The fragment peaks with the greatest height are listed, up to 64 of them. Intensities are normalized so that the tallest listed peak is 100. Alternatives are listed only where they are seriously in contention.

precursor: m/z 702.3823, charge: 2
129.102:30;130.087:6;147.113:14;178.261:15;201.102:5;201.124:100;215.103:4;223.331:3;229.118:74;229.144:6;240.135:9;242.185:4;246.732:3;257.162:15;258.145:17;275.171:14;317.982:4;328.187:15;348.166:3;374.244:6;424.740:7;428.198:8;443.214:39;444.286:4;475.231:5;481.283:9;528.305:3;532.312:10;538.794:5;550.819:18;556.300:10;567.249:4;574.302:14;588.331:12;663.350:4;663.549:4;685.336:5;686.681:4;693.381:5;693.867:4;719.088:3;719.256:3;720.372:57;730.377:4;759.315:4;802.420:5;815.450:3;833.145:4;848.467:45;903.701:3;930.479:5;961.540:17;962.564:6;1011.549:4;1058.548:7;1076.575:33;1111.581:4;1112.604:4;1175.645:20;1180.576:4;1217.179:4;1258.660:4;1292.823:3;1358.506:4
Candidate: DIVDIKGMGTVQK
Probability correct: 99%
PTMs: none; Chemical formula: C60H106N16O20S; Theoretical neutral mass: 1402.7490 Da; Intensity explained: 74%; Bonds covered: 10 of 12; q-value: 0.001; Order not fixed by the main ion series: D1-I2, G9-T10
Peak labels: 129.102 [y(1)-18] | 130.087 [y(1)-17] | 147.113 [y(1)] | 201.124 [a(2)] | 215.103 [int VD] | 229.118 [b(2)] | 242.185 [int IK] | 257.162 [y(2)-18] | 258.145 [y(2)-17] | 275.171 [y(2)] | 328.187 [b(3)] | 374.244 [y(3)] | 424.740 [y(8)^2] | 443.214 [b(4)] | 481.283 [y(9)^2] | 528.305 [a(5)] | 532.312 [y(5)] | 538.794 [y(10)^2] | 556.300 [b(5)] | 588.331 [y(11)^2] | 663.350 [y(6)] | 693.381 [p-18^2] | 693.867 [p-17^2] | 720.372 [y(7)] | 848.467 [y(8)] | 1076.575 [y(10)] | 1111.581 [b(11)-18] | 1175.645 [y(11)]

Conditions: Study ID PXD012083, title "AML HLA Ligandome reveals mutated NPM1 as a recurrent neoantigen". Derived from Homo sapiens. The sample: clinical group: acute myeloid leukemia; extract: HLA-bound peptides (immunoprecipitation). The spectra come from peptides that were not subjected to protease digestion. Peptides were fragmented with HCD.